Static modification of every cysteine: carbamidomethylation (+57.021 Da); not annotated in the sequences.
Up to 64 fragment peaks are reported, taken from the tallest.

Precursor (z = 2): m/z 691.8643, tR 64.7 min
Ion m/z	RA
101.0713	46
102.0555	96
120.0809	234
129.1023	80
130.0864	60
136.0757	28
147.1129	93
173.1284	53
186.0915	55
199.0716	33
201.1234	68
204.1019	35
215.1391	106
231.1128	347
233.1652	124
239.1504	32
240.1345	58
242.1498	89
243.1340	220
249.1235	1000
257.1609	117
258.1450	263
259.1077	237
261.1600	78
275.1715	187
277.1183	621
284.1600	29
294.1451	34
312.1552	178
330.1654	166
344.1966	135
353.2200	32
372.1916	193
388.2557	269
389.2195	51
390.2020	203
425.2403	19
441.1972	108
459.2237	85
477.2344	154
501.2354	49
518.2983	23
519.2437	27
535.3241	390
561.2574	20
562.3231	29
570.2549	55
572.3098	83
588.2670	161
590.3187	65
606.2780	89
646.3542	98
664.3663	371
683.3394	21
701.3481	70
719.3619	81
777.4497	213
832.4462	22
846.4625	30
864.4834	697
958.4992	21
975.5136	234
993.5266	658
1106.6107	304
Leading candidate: EFIESIEFLQK (confidence 99%)
PTMs: none; Elemental formula: C65H99N13O20; Theoretical neutral mass: 1381.7129 Da; Mass error: +0.8 ppm; Cleavages seen: 9 of 10; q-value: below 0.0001; Neutral mass: 1381.714 Da; Stretches of unproven order: E1-F2
Fragment annotation:
  101.0713 immonium Q
  102.0555 a1
  120.0809 immonium F
  129.1023 y1-H2O
  130.0864 y1-NH3
  147.1129 y1
  173.1284 int(SI-CO)
  201.1234 int(SI)
  215.1391 int(IE-CO)
  233.1652 int(FI-CO)
  242.1498 int(LQ)
  243.1340 int(IE)
  249.1235 a2
  257.1609 y2-H2O
  258.1450 y2-NH3
  259.1077 b2-H2O
  261.1600 int(FI)
  275.1715 y2
  277.1183 b2
  312.1552 int(IES-H2O)
  330.1654 int(IES)
  372.1916 b3-H2O
  388.2557 y3
  389.2195 int(FLQ)
  390.2020 b3
  477.2344 int(FIES)
  501.2354 b4-H2O
  518.2983 y4-NH3
  519.2437 b4
  535.3241 y4
  588.2670 b5-H2O
  606.2780 b5
  646.3542 y5-H2O
  664.3663 y5
  701.3481 b6-H2O
  719.3619 b6
  777.4497 y6
  864.4834 y7
  975.5136 y8-H2O
  993.5266 y8
  1106.6107 y9

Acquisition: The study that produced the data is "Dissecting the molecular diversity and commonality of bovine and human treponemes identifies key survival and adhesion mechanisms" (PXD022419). Sample conditions: organism: Treponema phagedenis; material: cell pellet. Proteins were digested with trypsin. The peptides were measured on Q Exactive.